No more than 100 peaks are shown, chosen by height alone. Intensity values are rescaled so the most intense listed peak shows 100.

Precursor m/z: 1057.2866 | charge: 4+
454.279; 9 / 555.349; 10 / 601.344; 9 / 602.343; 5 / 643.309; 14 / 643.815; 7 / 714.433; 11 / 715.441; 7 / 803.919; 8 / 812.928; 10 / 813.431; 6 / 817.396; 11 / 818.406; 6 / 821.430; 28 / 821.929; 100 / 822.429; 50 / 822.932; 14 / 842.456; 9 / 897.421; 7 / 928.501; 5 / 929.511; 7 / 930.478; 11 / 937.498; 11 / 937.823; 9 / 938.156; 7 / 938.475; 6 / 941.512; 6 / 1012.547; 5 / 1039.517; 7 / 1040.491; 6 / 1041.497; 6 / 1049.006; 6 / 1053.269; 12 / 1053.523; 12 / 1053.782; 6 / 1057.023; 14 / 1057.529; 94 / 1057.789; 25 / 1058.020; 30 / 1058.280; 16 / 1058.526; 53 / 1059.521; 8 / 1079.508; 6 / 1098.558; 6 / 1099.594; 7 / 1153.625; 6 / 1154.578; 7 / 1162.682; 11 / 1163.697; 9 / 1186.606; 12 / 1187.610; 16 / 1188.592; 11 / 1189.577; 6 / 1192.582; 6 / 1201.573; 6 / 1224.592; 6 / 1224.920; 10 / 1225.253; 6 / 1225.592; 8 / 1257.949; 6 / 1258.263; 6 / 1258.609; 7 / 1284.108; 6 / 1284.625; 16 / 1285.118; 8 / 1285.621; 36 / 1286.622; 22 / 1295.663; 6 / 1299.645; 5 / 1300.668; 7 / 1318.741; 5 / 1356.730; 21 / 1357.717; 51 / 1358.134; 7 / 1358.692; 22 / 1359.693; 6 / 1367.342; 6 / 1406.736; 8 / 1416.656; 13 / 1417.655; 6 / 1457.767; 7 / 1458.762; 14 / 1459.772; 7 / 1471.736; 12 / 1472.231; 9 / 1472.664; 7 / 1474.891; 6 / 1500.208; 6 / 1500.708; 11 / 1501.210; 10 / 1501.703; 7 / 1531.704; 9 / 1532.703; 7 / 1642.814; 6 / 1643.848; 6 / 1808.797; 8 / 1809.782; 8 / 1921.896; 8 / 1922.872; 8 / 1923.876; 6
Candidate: KDVLVATDVASKGLDFPAIQHVINYDMPEEIENYVHR, probability 99%
Modified residues: none
Chemical formula: C189H293N49O59S
Bonds covered: 16 of 36
Organism: Mus musculus
Neutral mass: 4225.117 Da
Residues the ladder does not order: K1-V5, A6-D8, L14-F16, P17-Q20, H21-V22, N24-Y25, P28-E30, E32-R37
Assignments: b5 (555.349); y10²⁺ (643.309); y10²⁺ M+1 (643.815); y6 (817.396); y6 M+1 (818.406); b16-H2O²⁺ (821.430); b16-NH3²⁺ (821.929); b16-NH3²⁺ M+1 (822.429); b16-NH3²⁺ M+2 (822.932); b8 (842.456); y7 (930.478); b26³⁺ (937.498); b9 (941.512); b10 (1012.547); y17²⁺ (1079.508); b11 (1099.594); y32³⁺ (1224.592); y32³⁺ M+1 (1224.920); y32³⁺ M+2 (1225.253); y32³⁺ M+3 (1225.592); y21²⁺ (1284.108); y10 (1285.621); y10 M+1 (1286.622); y11 (1416.656); y11 M+1 (1417.655); y24²⁺ (1471.736); y24²⁺ M+1 (1472.231); y25²⁺ (1500.208); y25²⁺ M+1 (1500.708); y25²⁺ M+2 (1501.210); y25²⁺ M+3 (1501.703); y12 (1531.704); y12 M+1 (1532.703); y14 (1808.797); y15 (1921.896)

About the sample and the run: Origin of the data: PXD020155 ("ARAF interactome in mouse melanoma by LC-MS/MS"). This one is from Mus musculus. Conditions of this sample: strain: NRAS-mutated mouse melanoma cells; material: cultured melanoma cells; medium: HAM F-12 with 10% fetal bovine serum; extract: anti-ARAF immunoprecipitation, on-bead tryptic digest. The protease here was trypsin. Instrument = Q Exactive HF-X; fragmentation = HCD.